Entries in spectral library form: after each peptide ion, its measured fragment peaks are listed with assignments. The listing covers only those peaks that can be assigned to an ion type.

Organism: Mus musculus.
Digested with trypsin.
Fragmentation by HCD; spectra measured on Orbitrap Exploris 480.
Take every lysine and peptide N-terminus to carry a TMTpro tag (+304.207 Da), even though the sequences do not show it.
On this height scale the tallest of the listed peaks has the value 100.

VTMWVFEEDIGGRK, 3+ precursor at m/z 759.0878
120.081	100 [immonium F]
451.322	68 [y1]
404.285	67 [b1]
305.216	63 [whole tag]
159.092	61 [immonium W]
1355.741	41 [y9 iso1]
636.374	39 [b3]
1354.735	36 [y9]
376.289	35 [a1]
505.333	34 [b2]
834.552	34 [y5]
822.455	33 [b4]
417.780	28 [y5(2+)]
1454.808	27 [y10 iso1]
1453.805	24 [y10]
921.525	21 [b5]
704.442	18 [y4-NH3]
794.461	14 [a4]
1078.623	14 [y7]
Reliability: high, 99%

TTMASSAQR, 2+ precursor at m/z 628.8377
175.120	100 [y1]
638.355	53 [b3]
709.392	39 [b4]
750.361	32 [y7]
851.410	28 [y8]
883.460	24 [b6]
619.319	22 [y6]
865.448	22 [b6-H2O]
619.833	22 [p-H2O(2+)]
286.153	22 [y2-NH3]
444.221	21 [y4-NH3]
507.314	20 [b2]
548.282	19 [y5]
796.425	17 [b5]
406.265	14 [b1]
954.497	13 [b7]
926.501	11 [a7]
305.216	11 [whole tag]
357.191	9 [y3-NH3]
158.093	8 [y1-NH3]
Reliability: high, 99%

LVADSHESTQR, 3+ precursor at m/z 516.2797
620.304	100 [y5]
175.120	56 [y1]
418.302	55 [b1]
491.260	50 [y4]
703.436	48 [b4]
305.216	35 [whole tag]
422.703	29 [y7(2+)]
1030.462	28 [y9]
790.470	26 [b5]
844.397	18 [y7]
757.362	18 [y6]
772.457	16 [b5-H2O]
390.306	16 [a1]
602.294	16 [y5-H2O]
158.093	15 [y1-NH3]
1129.532	14 [y10]
379.186	12 [y6(2+)]
528.789	12 [b7(2+)]
340.128	9 [internal DSH]
588.405	9 [b3]
Reliability: high, 99%

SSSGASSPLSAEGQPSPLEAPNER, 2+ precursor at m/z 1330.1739
586.299	100 [y5]
1110.570	85 [y10 iso1]
1109.567	72 [y10]
515.261	63 [y4]
868.440	59 [b7]
1792.905	55 [y17 iso1]
694.374	46 [b5]
1295.655	44 [y12 iso1]
781.407	43 [b6]
1294.648	34 [y12]
392.250	30 [b1]
1550.774	30 [b14]
175.120	29 [y1]
925.481	28 [y8]
1791.901	26 [y17]
623.337	24 [b4]
1321.668	22 [p-NH3(2+)]
566.315	20 [b3]
1078.579	19 [b9]
1366.694	19 [b12 iso1]
840.445	18 [a7]
1365.694	18 [b12]
1423.702	17 [y13]
498.234	16 [y4-NH3]
1165.611	16 [b10]
850.430	15 [b7-H2O]
715.342	15 [y6]
666.378	15 [a5]
305.217	14 [whole tag]
1879.939	13 [y18 iso1]
479.282	11 [b2]
753.414	10 [a6]
1494.729	10 [y14]
1012.514	10 [y9]
1093.547	10 [y10-NH3 iso1]
569.272	9 [y5-NH3]
1236.652	9 [b11]
595.313	9 [internal PSPLEA]
1092.543	8 [y10-NH3]
1137.619	7 [a10]
1581.761	7 [y15]
908.453	7 [y8-NH3]
1878.946	6 [y18]
538.320	6 [a3]
1522.778	6 [a14]
Reliability: high, 99%